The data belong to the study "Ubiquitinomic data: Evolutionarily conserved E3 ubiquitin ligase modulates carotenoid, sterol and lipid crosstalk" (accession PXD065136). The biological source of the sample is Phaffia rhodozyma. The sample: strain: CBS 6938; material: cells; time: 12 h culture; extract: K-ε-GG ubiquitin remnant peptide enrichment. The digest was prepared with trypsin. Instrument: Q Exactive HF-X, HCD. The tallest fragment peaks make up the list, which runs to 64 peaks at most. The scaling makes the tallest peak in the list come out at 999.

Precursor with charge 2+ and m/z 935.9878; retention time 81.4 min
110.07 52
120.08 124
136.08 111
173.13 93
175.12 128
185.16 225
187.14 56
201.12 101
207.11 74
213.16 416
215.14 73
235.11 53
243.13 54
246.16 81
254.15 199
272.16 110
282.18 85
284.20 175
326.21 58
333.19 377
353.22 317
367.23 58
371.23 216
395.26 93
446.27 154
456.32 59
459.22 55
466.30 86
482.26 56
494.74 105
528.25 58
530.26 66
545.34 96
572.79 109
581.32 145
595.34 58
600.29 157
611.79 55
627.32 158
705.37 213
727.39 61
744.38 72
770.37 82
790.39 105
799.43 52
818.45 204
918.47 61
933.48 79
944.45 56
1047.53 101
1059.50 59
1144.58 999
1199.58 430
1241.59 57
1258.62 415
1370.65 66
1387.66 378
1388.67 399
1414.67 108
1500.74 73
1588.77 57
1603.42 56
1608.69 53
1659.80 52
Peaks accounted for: y1+ +R = 175.12, y2+ +A = 246.16, y3+ +S = 333.19, y4+ +I = 446.27, y5+ +V = 545.34, y6+ +C[Carbamidomethyl] = 705.37, y7+ +I = 818.45, y8+ +D = 933.48, y9+ +N = 1047.53, y10+ +P = 1144.58, y10++ = 572.79, y11+ +N = 1258.62, y12+ +E = 1387.66, y13+ +I = 1500.74, b2+ +VL = 213.16, b3+ +A = 284.20, b4+ +S = 371.23, b7+ +IEN = 727.39, y11-NH3+ = 1241.59, y12-NH3+ = 1370.65, b4-H2O+ = 353.22, b5-H2O+ = 466.30, b6-H2O+ = 595.34, a2+ = 185.16, int. SI-CO = 173.13, int. SI = 201.12, int. IE-CO = 215.14, int. IE = 243.13, int. LAS-H2O = 254.15, int. LAS = 272.16, y12+ iso1 = 1388.67
Candidate sequences:
1. VLASIENPNDIC[Carbamidomethyl]VISAR, probability 0.99
PTMs: carbamidomethylation on C12 | Formula: C79H135N23O27S | Monoisotopic mass: 1869.9618 Da | Matched intensity: 68% | Cleavages seen: 15 of 16 | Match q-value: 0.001 | Residues whose order the peaks leave open: V1-L2